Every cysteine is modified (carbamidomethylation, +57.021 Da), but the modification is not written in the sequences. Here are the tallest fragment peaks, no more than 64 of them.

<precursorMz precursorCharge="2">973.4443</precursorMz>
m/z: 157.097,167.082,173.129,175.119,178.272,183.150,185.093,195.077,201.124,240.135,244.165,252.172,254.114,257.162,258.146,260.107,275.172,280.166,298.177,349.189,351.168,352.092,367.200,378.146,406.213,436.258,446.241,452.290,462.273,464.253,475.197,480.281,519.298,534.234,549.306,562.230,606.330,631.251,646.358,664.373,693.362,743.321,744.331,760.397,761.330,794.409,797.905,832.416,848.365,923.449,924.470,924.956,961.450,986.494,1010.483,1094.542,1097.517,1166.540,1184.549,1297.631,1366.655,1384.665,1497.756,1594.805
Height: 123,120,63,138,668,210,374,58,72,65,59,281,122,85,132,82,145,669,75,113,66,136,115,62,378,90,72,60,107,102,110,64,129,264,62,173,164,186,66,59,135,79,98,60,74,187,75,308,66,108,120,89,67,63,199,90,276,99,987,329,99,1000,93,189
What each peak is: 275.17 (y2 +QK), 406.21 (y3 +M), 519.30 (y4 +I), 606.33 (y5 +S), 693.36 (y6 +S), 794.41 (y7 +T), 923.45 (y8 +E), 1010.48 (y9 +S), 1097.52 (y10 +S), 1184.55 (y11 +S), 1297.63 (y12 +I), 1384.67 (y13 +S), 1497.76 (y14 +I), 1594.81 (y15 +P), 797.91 (y15++), 185.09 (b2 +SP), 352.09 (b3 +S[Phospho]), 562.23 (b5 +PI), 257.16 (y2-H2O), 258.15 (y2-NH3), 1166.54 (y11-H2O), 1366.66 (y13-H2O), 832.42 (y16-H3PO4++), 167.08 (b2-H2O), 254.11 (b3-H3PO4), 351.17 (b4-H3PO4), 464.25 (b5-H3PO4), 631.25 (b6-H2O), 664.37 (b7-H3PO4), 744.33 (b7-H2O), 157.10 (a2), 534.23 (a5), 173.13 (int IS-CO), 201.12 (int IS), 260.11 (int MQ), 280.17 (int PIS-H2O), 298.18 (int PIS), 378.15 (int S[Phospho]PI), 475.20 (int PS[Phospho]PI)
Call: SPS[Phospho]PISISSSETSSIMQK
How sure: 98%
Mass error: -0.6 ppm; Explained intensity: 73%; Bonds covered: 15 of 17; Residues the ladder does not order: S1-P2, Q17-K18

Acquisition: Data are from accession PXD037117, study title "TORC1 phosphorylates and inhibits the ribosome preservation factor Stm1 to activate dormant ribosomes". The study's record names Saccharomyces cerevisiae and Homo sapiens. Recorded for this sample: extract: phosphopeptides (Fe(III)-IMAC enrichment). Instrument of acquisition: Orbitrap Fusion Lumos.